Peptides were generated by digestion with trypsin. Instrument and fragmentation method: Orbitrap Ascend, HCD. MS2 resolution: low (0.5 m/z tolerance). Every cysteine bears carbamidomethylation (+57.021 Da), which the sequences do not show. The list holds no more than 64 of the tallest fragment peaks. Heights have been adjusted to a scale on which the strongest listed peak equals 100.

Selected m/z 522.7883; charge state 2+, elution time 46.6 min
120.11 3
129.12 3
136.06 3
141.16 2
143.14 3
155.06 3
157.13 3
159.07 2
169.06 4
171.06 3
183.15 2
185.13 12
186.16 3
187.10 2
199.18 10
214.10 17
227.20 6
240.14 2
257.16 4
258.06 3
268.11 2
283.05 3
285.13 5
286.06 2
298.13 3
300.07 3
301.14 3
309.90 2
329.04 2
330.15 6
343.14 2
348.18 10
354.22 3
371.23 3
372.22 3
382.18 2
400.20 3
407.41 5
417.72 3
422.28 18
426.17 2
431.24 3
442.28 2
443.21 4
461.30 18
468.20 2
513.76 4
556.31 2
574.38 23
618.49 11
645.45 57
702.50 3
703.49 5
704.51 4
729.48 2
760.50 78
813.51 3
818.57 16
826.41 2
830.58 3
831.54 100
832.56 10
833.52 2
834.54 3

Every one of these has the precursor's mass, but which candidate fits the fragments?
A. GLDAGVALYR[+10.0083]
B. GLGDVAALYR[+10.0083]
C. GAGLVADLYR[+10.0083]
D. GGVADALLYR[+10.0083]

Option D.

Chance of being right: 0.99
Assigned peaks: y1 +R[+10.0083] at 185.13; y2 +Y at 348.18; y3 +L at 461.30; y4 +L at 574.38; y5 +A at 645.45; y6 +D at 760.50; y7 +A at 831.54; b3 +GGV at 214.10; b4 +A at 285.13; b5 +D at 400.20; y2-H2O at 330.15; y7-H2O at 813.51; b5-H2O at 382.18; a4 at 257.16; Y immonium at 136.06; y7 13C at 832.56